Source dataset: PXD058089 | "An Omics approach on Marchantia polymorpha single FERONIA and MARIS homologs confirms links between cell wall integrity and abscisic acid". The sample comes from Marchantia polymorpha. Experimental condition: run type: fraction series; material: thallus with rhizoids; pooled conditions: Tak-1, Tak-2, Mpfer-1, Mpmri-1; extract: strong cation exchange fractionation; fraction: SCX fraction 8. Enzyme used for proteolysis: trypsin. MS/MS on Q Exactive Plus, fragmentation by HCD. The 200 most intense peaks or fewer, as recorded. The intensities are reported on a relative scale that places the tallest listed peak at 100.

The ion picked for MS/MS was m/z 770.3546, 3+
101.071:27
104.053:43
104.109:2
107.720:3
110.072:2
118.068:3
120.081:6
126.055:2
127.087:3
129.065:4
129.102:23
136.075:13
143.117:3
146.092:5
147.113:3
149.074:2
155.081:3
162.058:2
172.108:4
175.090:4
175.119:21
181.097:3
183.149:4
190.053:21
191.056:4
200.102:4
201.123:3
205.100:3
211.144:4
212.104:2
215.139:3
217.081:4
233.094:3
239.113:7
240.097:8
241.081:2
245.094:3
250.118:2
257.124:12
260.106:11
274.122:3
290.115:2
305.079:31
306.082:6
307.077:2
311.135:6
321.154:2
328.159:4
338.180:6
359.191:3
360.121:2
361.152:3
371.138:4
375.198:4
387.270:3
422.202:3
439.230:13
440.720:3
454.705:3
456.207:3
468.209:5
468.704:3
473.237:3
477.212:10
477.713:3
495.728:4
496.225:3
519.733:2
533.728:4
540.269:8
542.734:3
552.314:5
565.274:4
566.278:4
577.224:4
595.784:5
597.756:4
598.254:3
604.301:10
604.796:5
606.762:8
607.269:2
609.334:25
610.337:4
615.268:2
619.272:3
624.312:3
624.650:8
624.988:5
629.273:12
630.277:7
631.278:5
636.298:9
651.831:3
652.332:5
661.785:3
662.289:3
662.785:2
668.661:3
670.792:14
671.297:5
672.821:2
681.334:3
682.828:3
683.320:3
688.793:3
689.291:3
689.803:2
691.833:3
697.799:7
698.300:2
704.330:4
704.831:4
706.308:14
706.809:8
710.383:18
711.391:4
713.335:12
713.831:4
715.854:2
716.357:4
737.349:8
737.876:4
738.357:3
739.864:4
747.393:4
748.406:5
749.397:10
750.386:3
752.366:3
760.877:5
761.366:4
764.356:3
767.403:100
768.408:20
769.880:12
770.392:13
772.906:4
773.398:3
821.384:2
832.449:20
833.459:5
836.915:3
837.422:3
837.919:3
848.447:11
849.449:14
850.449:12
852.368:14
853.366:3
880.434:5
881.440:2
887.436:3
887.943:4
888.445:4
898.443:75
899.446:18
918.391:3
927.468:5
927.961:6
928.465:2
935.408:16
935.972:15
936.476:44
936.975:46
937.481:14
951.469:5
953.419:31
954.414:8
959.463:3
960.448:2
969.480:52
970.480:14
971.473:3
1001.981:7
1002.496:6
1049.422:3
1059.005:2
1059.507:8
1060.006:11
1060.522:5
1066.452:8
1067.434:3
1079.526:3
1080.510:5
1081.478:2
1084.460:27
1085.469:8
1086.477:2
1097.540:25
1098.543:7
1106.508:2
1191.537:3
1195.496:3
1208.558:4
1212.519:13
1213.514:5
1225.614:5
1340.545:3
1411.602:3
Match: KTENYTDTMQQAMGTGLTYR
Confidence in the match: high
Alternative assignments: none
PTMs: none; Elemental formula: C96H153N27O35S2; Precursor mass error: -1.9 ppm; Intensity explained: 57%
Assigned peaks: 175.119 y1 | 338.180 y2 | 439.230 y3 | 552.314 y4 | 609.334 y5 | 710.383 y6 | 767.403 y7 | 898.443 y8 | 969.480 y9 | 1097.540 y10 | 359.191 b3 | 473.237 b4 | 636.298 b5 | 737.349 b6 | 852.368 b7 | 953.419 b8 | 477.212 b8²⁺ | 1084.460 b9 | 542.734 b9²⁺ | 1212.519 b10 | 606.762 b10²⁺ | 670.792 b11²⁺ | 1411.602 b12 | 706.308 b12²⁺ | 321.154 y2-NH3 | 422.202 y3-NH3 | 749.397 y7-H2O | 375.198 y7-H2O²⁺ | 880.434 y8-H2O | 440.720 y8-H2O²⁺ | 951.469 y9-H2O | 1079.526 y10-H2O | 1080.510 y10-NH3 | 540.269 y10-H2O²⁺ | 604.301 y11-H2O²⁺ | 456.207 b4-NH3 | 619.272 b5-NH3 | 935.408 b8-H2O | 468.209 b8-H2O²⁺ | 468.704 b8-NH3²⁺ | 1066.452 b9-H2O | 1067.434 b9-NH3 | 533.728 b9-H2O²⁺ | 1195.496 b10-NH3 | 597.756 b10-H2O²⁺ | 661.785 b11-H2O²⁺ | 697.799 b12-NH3²⁺ | 764.356 parent-H2O³⁺ | 172.108 QA-CO internal | 200.102 QA internal | 205.100 TM-CO internal | 215.139 LT internal | 217.081 TD internal | 233.094 TM internal | 257.124 QQ internal | 260.106 MQ internal | 290.115 MGT internal | 328.159 QQA internal | 361.152 TMQ internal | 101.071 imm. Q | 104.053 imm. M | 136.075 imm. Y | 477.713 b8²⁺ iso1 | 598.254 b10-H2O²⁺ iso1 | 607.269 b10²⁺ iso1 | 610.337 y5 iso1 | 662.289 b11-H2O²⁺ iso1 | 662.785 b11-H2O²⁺ iso2 | 671.297 b11²⁺ iso1 | 698.300 b12-NH3²⁺ iso1 | 706.809 b12²⁺ iso1 | 711.391 y6 iso1 | 738.357 b6 iso1 | 768.408 y7 iso1 | 853.366 b7 iso1 | 881.440 y8-H2O iso1 | 899.446 y8 iso1 | 954.414 b8 iso1 | 970.480 y9 iso1 | 1085.469 b9 iso1 | 1086.477 b9 iso2 | 1098.543 y10 iso1 | 1213.514 b10 iso1